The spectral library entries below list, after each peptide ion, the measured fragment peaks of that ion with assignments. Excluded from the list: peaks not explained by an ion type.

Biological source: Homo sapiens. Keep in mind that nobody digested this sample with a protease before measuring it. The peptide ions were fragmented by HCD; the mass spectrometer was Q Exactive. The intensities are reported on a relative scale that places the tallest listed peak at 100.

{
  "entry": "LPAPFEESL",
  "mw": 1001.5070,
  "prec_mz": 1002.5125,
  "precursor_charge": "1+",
  "ions": [[120.081, 4, "imm(F)"], [132.102, 1, "y1+"], [141.102, 2, "PA-CO internal"], [169.097, 6, "PA internal"], [183.149, 11, "a2+"], [211.144, 10, "b2+"], [217.134, 9, "PF-CO internal"], [219.134, 4, "y2+"], [245.128, 15, "PF internal"], [259.092, 4, "EE internal"], [266.150, 2, "PAP internal"], [277.118, 3, "FE internal"], [282.181, 7, "b3+"], [316.166, 2, "APF internal"], [328.114, 2, "EES-H2O internal"], [346.124, 3, "EES internal"], [351.239, 1, "a4+"], [374.171, 30, "PFE internal"], [379.234, 5, "b4+"], [406.161, 3, "FEE internal"], [413.219, 6, "PAPF internal"], [445.208, 5, "APFE internal"], [459.208, 3, "y4-H2O+"], [477.219, 4, "y4+"], [493.193, 2, "FEES internal"], [498.307, 6, "a5+"], [503.213, 34, "PFEE internal"], [526.302, 8, "b5+"], [542.261, 9, "PAPFE internal"], [590.245, 16, "PFEES internal"], [606.277, 1, "y5-H2O+"], [624.287, 2, "y5+"], [627.349, 5, "a6+"], [637.334, 3, "b6-H2O+"], [655.344, 16, "b6+"], [671.303, 9, "PAPFEE internal"], [703.329, 11, "y6-H2O+"], [721.339, 100, "y6+"], [756.394, 6, "a7+"], [766.377, 3, "b7-H2O+"], [774.367, 2, "y7-H2O+"], [784.387, 20, "b7+"], [792.377, 14, "y7+"], [843.424, 3, "a8+"], [853.408, 6, "b8-H2O+"], [871.419, 10, "b8+"], [889.430, 30, "y8+"], [984.503, 6, "p-H2O+"]]
}
Estimated confidence: 99%

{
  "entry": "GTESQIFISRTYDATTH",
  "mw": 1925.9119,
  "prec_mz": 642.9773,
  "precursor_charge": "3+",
  "ions": [[156.077, 100, "y1+"], [159.076, 31, "b2+"], [239.114, 9, "y2-H2O+"], [257.124, 30, "y2+"], [270.108, 25, "b3-H2O+"], [288.118, 4, "b3+"], [327.129, 12, "ESQ-H2O internal"], [345.140, 6, "ESQ internal"], [357.140, 5, "b4-H2O+"], [358.173, 7, "y3+"], [375.150, 5, "b4+"], [429.208, 18, "y4+"], [485.199, 7, "b5-H2O+"], [526.243, 21, "y9++"], [544.235, 5, "y5+"], [582.785, 25, "y10++"], [598.282, 4, "b6-H2O+"], [636.974, 9, "p-H2O+++"], [647.313, 8, "y11-H2O++"], [656.319, 71, "y11++"], [712.862, 53, "y12++"], [767.886, 5, "y13-H2O++"], [768.381, 11, "y13-NH3++"], [776.890, 19, "y13++"], [808.346, 4, "y7+"], [811.401, 5, "y14-H2O++"], [811.897, 7, "y14-NH3++"], [820.406, 56, "y14++"], [875.923, 11, "y15-H2O++"], [884.927, 28, "y15++"], [1051.479, 8, "y9+"], [1164.562, 5, "y10+"], [1311.630, 9, "y11+"], [1383.690, 5, "b12+"]]
}
Estimated confidence: 99%

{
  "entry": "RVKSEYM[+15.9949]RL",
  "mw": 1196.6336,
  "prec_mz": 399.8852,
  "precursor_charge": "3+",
  "ions": [[132.102, 3, "y1+"], [136.075, 13, "imm(Y)"], [227.150, 13, "b4-H2O++"], [228.182, 8, "a2+"], [236.155, 10, "b4++"], [256.177, 14, "b2+"], [267.655, 2, "y4-CH4SO++"], [288.202, 4, "y2+"], [291.671, 5, "b5-H2O++"], [299.654, 3, "y4++"], [300.676, 7, "b5++"], [367.245, 2, "b3-NH3+"], [371.240, 16, "y3-CH4SO+"], [378.552, 100, "p-CH4SO+++"], [382.209, 2, "b6++"], [384.271, 22, "b3+"], [393.881, 6, "p-H2O+++"], [435.238, 9, "y3+"], [453.294, 2, "b4-H2O+"], [471.302, 2, "b4+"], [534.303, 27, "y4-CH4SO+"], [572.349, 2, "a5+"], [598.300, 14, "y4+"], [600.347, 5, "b5+"], [663.345, 7, "y5-CH4SO+"], [709.332, 2, "y5-H2O+"], [727.342, 3, "y5+"], [750.378, 6, "y6-CH4SO+"], [814.371, 2, "y6+"]]
}
Estimated confidence: 99%

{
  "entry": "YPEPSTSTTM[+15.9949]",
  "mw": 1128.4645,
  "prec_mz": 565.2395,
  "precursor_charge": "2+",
  "ions": [[136.075, 17, "imm(Y)"], [166.053, 100, "y1+"], [203.102, 6, "y2-CH4SO+"], [233.128, 7, "a2+"], [249.090, 5, "y2-H2O+"], [261.123, 7, "b2+"], [267.101, 25, "y2+"], [268.129, 6, "PST-H2O internal"], [286.140, 2, "PST internal"], [368.148, 2, "y3+"], [373.170, 2, "PSTS internal"], [390.166, 8, "b3+"], [411.187, 2, "PEPS internal"], [512.237, 3, "PEPST internal"], [574.251, 2, "b5+"], [657.285, 3, "b6-H2O+"], [675.297, 4, "b6+"], [762.323, 3, "b7+"], [835.382, 2, "a8+"], [845.367, 7, "b8-H2O+"], [863.380, 2, "b8+"], [946.415, 8, "b9-H2O+"], [964.430, 2, "b9+"]]
}
Estimated confidence: 99%